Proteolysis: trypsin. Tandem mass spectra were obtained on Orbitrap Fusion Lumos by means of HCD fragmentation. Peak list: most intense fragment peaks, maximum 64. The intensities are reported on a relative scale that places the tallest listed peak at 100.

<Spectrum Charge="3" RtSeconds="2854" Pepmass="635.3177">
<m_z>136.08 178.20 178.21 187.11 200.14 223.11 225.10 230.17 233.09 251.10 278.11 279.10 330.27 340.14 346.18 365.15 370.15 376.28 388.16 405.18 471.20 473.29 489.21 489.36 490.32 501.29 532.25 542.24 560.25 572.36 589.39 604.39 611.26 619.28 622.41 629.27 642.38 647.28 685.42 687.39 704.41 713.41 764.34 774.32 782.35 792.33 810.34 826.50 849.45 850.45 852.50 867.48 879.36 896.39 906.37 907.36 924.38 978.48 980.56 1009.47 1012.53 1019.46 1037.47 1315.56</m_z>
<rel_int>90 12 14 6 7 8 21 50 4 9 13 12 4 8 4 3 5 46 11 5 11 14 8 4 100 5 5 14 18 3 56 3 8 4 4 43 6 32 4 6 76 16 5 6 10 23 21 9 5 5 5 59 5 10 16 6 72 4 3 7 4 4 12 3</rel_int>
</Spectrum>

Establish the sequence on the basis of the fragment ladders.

The precursor at m/z 635.3177, charge 3+, has a neutral mass of 1902.931 Da.

From the C-terminus, the y series, with water plus one proton (19.018) as its origin:
y1 376.28: +357.26 = K(+229.16)
y2 490.32: +114.04 = N
y3 589.39: +99.07 = V
y4 704.41: +115.02 = D
y5 867.48: +163.07 = Y
y6 980.56: +113.08 = L/I
Step from the last y ion to MH+: 923.38 = a stretch of undetermined residues

Reading the b ions from the N-terminus, with a proton (1.007) as the start:
b2 225.10: +224.09 = a gap that fits H + S (order open)
b3 388.16: +163.06 = Y
b4 489.21: +101.05 = T
b5 560.25: +71.04 = A
b6 647.28: +87.03 = S
b7 810.34: +163.06 = Y
b8 924.38: +114.04 = N
b9 1037.47: +113.09 = L/I
b11 1315.56: +278.09 = a gap that fits D + Y, or F + M, or M + M(+15.99) (order open)
Subtracting water and the last b ion from MH+: 570.37 = a stretch of undetermined residues

Result: [224.09 Da]YTASYNLYDVNK[TMT6plex], incomplete where a mass is shown. Leu and Ile weigh the same, so both are written L.

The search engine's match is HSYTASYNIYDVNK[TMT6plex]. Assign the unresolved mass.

The gap of 224.09 is HS, calculated 224.091.
The whole peptide comes to 1902.931 Da, against 1902.931 measured.

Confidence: 99%
Peak labels: {"376.28": "y1", "490.32": "y2", "589.39": "y3", "704.41": "y4", "867.48": "y5", "980.56": "y6", "225.10": "b2", "388.16": "b3", "489.21": "b4", "560.25": "b5", "647.28": "b6", "810.34": "b7", "924.38": "b8", "1037.47": "b9", "1315.56": "b11", "473.29": "y2-NH3", "572.36": "y3-NH3", "687.39": "y4-NH3", "850.45": "y5-NH3", "370.15": "b3-H2O", "471.20": "b4-H2O", "542.24": "b5-H2O", "629.27": "b6-H2O", "792.33": "b7-H2O", "906.37": "b8-H2O", "907.36": "b8-NH3", "1019.46": "b9-H2O", "532.25": "a5", "619.28": "a6", "782.35": "a7", "896.39": "a8", "1009.47": "a9", "223.11": "SY-CO internal", "233.09": "SY-H2O internal", "251.10": "SY internal", "278.11": "YN internal", "279.10": "YD internal", "365.15": "SYN internal", "136.08": "immonium Y", "230.17": "intact tag"}